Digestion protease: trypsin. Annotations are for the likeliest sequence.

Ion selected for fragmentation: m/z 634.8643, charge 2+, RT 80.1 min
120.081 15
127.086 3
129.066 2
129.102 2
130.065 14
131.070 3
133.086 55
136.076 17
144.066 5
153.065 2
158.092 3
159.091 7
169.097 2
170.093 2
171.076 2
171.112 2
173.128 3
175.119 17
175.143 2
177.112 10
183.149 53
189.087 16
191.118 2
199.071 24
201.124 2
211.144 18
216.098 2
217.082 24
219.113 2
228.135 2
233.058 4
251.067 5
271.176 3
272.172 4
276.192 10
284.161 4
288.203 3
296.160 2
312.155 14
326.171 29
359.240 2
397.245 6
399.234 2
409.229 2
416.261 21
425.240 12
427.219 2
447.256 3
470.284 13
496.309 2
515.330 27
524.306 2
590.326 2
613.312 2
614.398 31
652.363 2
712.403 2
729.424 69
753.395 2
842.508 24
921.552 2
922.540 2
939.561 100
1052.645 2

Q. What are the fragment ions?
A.
y1	175.119
y2	288.203
y3	359.240
y4	416.261
y5	515.330
y6	614.398
y7	729.424
y8	842.508
y9	939.561
y9^2+	470.284
y10	1052.645
b2	217.082
b4	427.219
y1-NH3	158.092
y2-NH3	271.176
y4-NH3	399.234
y7-NH3	712.403
y9-H2O	921.552
y9-NH3	922.540
b2-H2O	199.071
b3-H2O	312.155
a2	189.087
internal GA	129.066
internal LP-CO	183.149
internal LP	211.144
internal VGA	228.135
internal PID	326.171
internal PIDV	425.240
internal PIDVV	524.306

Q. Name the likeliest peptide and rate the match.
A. DTLPIDVVGALR (99%)

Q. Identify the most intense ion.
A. m/z 939.561 represents y9, namely the last 9 residues (PIDVVGALR), charge 1+.

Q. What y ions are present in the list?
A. y1, y2, y3, y4, y5, y6, y7, y8, y9 and y10.

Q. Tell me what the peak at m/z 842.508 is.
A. The ion observed at m/z 842.508 is y8. It represents the last 8 residues (IDVVGALR), charge 1+.